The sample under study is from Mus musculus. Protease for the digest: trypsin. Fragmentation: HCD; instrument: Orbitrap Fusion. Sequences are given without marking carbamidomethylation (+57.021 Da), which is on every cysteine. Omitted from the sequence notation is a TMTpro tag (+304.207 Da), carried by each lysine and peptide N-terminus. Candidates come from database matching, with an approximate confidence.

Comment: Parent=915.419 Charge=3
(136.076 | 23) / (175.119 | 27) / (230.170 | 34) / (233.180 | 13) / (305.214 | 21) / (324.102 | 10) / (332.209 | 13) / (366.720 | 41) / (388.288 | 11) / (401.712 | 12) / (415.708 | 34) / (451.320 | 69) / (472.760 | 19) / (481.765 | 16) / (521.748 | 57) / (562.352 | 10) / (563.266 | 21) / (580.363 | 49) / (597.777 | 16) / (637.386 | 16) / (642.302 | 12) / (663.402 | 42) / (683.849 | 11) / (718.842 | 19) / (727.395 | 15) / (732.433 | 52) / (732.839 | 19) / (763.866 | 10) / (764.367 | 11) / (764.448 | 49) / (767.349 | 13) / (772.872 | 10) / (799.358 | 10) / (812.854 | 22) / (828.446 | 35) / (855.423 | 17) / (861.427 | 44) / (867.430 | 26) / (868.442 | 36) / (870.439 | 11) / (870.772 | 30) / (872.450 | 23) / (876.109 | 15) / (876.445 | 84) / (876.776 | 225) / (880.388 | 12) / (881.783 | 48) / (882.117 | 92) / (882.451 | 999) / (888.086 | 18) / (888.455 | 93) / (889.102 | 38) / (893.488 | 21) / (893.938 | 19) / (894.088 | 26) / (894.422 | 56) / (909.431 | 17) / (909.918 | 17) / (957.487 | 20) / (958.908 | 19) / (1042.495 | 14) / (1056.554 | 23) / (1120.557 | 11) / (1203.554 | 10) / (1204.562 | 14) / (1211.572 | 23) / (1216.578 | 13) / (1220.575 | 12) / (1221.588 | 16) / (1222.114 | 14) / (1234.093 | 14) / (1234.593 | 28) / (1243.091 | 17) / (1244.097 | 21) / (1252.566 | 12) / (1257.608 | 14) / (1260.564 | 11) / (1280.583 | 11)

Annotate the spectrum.
451.320 y1+, 580.363 y2+, 727.395 y3+, 828.446 y4+, 957.487 y5+, 1120.557 y6+, 1280.583 y7+, 332.209 b3++, 415.708 b4++, 1042.495 b6+, 521.748 b6++, 732.839 b10++, 812.854 b11++, 958.908 b13++, 562.352 y2-H2O+, 663.402 y3-CH4SO+, 764.448 y4-CH4SO+, 893.488 y5-CH4SO+, 1056.554 y6-CH4SO+, 1216.578 y7-CH4SO+, 732.433 b4-H3PO4+, 366.720 b4-H3PO4++, 472.760 b6-H3PO4++, 563.266 b7-H2O++, 642.302 b9-H2O++, 683.849 b10-H3PO4++, 763.866 b11-H3PO4++, 909.918 b13-H3PO4++, 894.088 p-CH4SO+++, 136.076 imm(Y), 305.214 tag ion, 764.367 b11-H3PO4++ isotope, 894.422 p-CH4SO+++ isotope

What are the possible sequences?
TTRS[+79.9663]PDTSAYCYETM[+15.9949]EK (0.98)

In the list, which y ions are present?
y1, y2, y3, y4, y5, y6 and y7.

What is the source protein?
Microtubule-associated protein 1B (Map1b, P14873), residues 2027 to 2043.